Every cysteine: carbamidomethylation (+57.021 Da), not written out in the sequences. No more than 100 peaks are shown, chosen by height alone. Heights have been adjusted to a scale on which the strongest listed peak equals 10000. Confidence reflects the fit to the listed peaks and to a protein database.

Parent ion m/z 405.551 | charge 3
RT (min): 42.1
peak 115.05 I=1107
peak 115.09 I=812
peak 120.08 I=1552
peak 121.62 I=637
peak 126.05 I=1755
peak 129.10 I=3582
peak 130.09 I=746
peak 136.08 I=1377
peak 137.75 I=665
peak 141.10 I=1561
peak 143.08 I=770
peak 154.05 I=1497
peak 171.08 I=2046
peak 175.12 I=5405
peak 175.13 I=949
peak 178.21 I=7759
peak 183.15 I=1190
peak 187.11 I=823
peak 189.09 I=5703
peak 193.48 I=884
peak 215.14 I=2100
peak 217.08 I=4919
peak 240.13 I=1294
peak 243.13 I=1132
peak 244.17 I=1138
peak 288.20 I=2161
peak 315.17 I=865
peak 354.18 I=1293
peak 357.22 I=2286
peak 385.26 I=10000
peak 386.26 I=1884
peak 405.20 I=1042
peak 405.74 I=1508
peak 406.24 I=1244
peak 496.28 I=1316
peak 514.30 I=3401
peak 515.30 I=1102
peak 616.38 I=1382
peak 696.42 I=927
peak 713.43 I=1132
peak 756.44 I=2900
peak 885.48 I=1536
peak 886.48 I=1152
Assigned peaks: y1 +R (175.12), y2 +L (288.20), y3 +P (385.26), y4 +E (514.30), y5 +K[GG] (756.44), y6 +E (885.48), b2 +SE (217.08), y4-H2O (496.28), a2 (189.09), internal EL-CO (215.14), internal EL (243.13), y3 isotope (386.26), y4 isotope (515.30), y6 isotope (886.48)
Shortlist:
  SELEK[GG]EPLR - 0.99
Mods: a diglycine remnant of ubiquitin on K5 | Calculated monoisotopic mass: 1213.6303 Da | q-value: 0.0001 | Protein match: Pleckstrin homology domain-containing family A member 1 (PLEKHA1, Q9HB21) | Organism: Homo sapiens

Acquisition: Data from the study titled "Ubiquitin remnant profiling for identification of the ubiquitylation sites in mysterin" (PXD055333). organism=Homo sapiens. The sample: strain: HEK293T; material: cells; genotype: mysterin RING finger mutant (H4014N) overexpression; extract: K-ε-GG ubiquitin remnant peptide enrichment. Enzyme used for proteolysis: trypsin. Mass spectrometer Orbitrap Fusion Lumos, fragmentation HCD.